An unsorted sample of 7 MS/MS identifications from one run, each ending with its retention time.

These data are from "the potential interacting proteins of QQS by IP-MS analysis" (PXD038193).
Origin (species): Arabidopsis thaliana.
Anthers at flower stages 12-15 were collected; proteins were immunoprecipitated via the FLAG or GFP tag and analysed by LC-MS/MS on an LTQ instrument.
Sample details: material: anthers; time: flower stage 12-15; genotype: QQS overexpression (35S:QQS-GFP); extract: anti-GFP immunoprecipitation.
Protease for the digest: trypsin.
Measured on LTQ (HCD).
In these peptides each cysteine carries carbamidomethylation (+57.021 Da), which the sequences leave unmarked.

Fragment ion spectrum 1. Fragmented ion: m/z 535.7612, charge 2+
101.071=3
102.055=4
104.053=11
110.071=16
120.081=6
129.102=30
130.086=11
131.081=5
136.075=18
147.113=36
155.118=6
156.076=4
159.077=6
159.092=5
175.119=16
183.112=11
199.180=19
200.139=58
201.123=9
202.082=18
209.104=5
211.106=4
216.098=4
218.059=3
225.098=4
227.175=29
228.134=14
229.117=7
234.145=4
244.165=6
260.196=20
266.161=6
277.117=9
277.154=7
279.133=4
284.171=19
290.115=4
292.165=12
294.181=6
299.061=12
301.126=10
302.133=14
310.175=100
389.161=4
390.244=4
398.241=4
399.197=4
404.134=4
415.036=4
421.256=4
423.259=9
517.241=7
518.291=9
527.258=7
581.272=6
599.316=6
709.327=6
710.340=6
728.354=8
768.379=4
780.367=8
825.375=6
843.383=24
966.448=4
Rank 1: NLDESIDHK (very strong, 99%)
Marked peaks: a2 (200.139); y1 (147.113); y1-18 (129.102); y7 (843.383); y2 (284.171); immonium H (110.071); b2 (228.134); y1-17 (130.086); y6 (728.354); y5 (599.316); y2-18 (266.161); y6-18 (710.340); y7-18 (825.375); y3 (399.197); immonium E (102.055); b2-17 (211.106)
Recorded at 9.5 min

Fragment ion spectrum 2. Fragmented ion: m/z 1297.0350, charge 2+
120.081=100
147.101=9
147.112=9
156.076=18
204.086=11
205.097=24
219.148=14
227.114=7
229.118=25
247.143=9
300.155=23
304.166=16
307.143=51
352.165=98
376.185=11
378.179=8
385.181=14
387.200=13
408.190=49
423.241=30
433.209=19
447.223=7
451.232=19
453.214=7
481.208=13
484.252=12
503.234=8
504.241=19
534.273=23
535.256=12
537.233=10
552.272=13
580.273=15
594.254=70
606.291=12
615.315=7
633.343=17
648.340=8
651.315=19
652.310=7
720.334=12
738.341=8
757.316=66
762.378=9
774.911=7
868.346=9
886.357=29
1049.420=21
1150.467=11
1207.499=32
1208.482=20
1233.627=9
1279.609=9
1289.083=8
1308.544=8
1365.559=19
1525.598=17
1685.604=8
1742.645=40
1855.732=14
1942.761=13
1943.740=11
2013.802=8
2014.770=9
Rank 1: FGFVEASLGCCGTGTYEYGETCK (very strong, 99%)
Marked peaks: immonium F (120.081); b3 (352.165); y5 (594.254); y6 (757.316); y2 (307.143); y3 (408.190); y15 (1742.645); y10 (1207.499); a4 (423.241); y7 (886.357); int(VE) (229.118); b2 (205.097); int(VEA) (300.155); y8 (1049.420); y12 (1365.559); int(GFVE) (433.209); b6 (651.315); b4 (451.232); y13 (1525.598); int(GFV) (304.166); b5 (580.273); y16 (1855.732); int(FV-28) (219.148); y17 (1942.761); b7-18 (720.334); int(FVE) (376.185); y9 (1150.467); y4 (537.233); y1 (147.112); int(FV) (247.143); y7-18 (868.346); y18 (2013.802); y14 (1685.604); b7 (738.341); y11 (1308.544); int(FVEA) (447.223)
Recorded at 45.4 min

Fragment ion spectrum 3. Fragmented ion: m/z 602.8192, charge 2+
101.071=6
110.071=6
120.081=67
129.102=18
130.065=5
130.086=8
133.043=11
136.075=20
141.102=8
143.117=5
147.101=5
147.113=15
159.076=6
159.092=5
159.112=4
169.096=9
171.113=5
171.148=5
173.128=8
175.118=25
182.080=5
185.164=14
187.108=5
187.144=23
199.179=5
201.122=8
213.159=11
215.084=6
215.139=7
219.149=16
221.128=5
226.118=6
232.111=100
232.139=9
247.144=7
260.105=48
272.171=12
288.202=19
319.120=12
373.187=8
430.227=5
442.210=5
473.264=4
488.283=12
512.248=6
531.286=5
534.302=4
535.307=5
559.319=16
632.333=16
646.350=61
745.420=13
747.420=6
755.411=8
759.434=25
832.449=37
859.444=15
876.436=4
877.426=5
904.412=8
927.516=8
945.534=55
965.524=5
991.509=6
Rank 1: CVLSLTENLR (very strong, 99%)
Marked peaks: a2 (232.111); y8 (945.534); b2 (260.105); y7 (832.449); y1 (175.118); y2 (288.202); y5 (632.333); y6 (745.420); a1 (133.043); b3 (373.187); y8-18 (927.516); b4-18 (442.210); y4 (531.286)
Recorded at 37.6 min

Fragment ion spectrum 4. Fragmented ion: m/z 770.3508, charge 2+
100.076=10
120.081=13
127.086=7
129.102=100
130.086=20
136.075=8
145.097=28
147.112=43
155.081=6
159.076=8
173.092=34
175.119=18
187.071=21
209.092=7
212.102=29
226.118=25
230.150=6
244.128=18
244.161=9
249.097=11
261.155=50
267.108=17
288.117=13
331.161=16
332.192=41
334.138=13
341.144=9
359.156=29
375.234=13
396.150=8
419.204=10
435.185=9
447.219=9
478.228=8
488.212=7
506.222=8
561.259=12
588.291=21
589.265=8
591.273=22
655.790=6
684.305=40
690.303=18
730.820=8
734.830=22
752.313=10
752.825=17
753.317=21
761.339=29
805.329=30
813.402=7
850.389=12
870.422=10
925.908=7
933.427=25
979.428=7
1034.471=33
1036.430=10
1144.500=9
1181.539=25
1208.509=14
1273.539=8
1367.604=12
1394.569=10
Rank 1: ATGEFTKDENDANK (very strong, 99%)
Marked peaks: y1-18 (129.102); y2 (261.155); y1 (147.112); y3 (332.192); y12^2+ (684.305); b2 (173.092); y9 (1034.471); y7 (805.329); parent-18^2+ (761.339); b4 (359.156); b3-18 (212.102); a2 (145.097); y8 (933.427); y10 (1181.539); y10^2+ (591.273); y13^2+ (734.830); int(GE) (187.071); y1-17 (130.086); y2-17 (244.128); y6 (690.303); a4 (331.161); b11 (1208.509); int(GEF) (334.138); int(TGE) (288.117); immonium F (120.081); b8 (850.389); y12 (1367.604); y5 (561.259); int(TGEF) (435.185); y4 (447.219); b4-18 (341.144); int(TG) (159.076); a5 (478.228); b6-18 (589.265); b5 (506.222); b5-18 (488.212); b9 (979.428); y11^2+ (655.790); int(TK) (230.150); b2-18 (155.081)
Recorded at 8.3 min

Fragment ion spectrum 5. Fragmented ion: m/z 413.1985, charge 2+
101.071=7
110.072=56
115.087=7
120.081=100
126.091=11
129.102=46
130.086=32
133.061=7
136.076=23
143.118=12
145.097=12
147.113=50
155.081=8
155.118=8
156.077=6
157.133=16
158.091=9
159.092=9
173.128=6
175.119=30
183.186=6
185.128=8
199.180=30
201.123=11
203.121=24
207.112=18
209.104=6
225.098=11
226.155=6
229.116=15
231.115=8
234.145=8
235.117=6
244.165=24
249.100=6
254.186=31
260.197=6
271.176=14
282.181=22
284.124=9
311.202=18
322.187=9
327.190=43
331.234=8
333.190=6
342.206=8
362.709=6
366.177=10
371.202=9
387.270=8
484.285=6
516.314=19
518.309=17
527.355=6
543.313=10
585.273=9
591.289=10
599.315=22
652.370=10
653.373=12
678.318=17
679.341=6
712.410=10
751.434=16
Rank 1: FSNGSWK (strong, 90%)
Marked peaks: immonium F (120.081); y1 (147.113); y1-18 (129.102); y1-17 (130.086); a2 (207.112); y6 (678.318); y5 (591.289); immonium W (159.092); y2 (333.190)
Recorded at 12.7 min

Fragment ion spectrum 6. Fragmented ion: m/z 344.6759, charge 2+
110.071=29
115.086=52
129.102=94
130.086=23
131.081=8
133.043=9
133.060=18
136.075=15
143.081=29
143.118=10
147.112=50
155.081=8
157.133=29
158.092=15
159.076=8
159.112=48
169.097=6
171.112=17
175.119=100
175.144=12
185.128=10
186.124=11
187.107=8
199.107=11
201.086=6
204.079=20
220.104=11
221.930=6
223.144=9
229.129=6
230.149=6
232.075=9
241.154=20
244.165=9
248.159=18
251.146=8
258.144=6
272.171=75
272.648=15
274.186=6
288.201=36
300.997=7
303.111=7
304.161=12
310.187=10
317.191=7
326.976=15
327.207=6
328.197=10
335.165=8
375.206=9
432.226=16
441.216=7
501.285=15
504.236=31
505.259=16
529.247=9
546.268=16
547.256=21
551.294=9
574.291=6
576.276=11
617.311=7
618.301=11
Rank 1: AANGPMK (very strong, 98%)
Marked peaks: y1-18 (129.102); a2 (115.086); y1 (147.112); b2 (143.081); y1-17 (130.086); y4 (432.226); y5 (546.268); y5-17 (529.247); y3 (375.206); y6 (617.311); a3 (229.129)
Recorded at 0.6 min

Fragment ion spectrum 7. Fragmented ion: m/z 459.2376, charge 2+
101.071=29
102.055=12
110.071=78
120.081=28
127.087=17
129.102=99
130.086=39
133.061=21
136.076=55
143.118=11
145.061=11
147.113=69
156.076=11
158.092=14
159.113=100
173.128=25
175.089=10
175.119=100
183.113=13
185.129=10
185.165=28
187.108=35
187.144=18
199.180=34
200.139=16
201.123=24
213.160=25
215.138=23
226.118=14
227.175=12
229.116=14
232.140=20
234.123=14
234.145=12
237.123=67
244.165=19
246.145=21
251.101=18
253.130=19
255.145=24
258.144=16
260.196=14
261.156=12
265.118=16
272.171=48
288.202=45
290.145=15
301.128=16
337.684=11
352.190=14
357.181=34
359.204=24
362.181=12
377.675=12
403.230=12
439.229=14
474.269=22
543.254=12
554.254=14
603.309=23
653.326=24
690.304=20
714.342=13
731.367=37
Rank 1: SVQEALDR (very strong, 99%)
Marked peaks: y1 (175.119); a2 (159.113); y6 (731.367); b2 (187.108); y6-18^2+ (357.181); immonium Q (101.071); y5 (603.309); y4 (474.269); y2 (290.145); y1-17 (158.092); y6-17 (714.342); y3 (403.230); immonium E (102.055)
Recorded at 11.7 min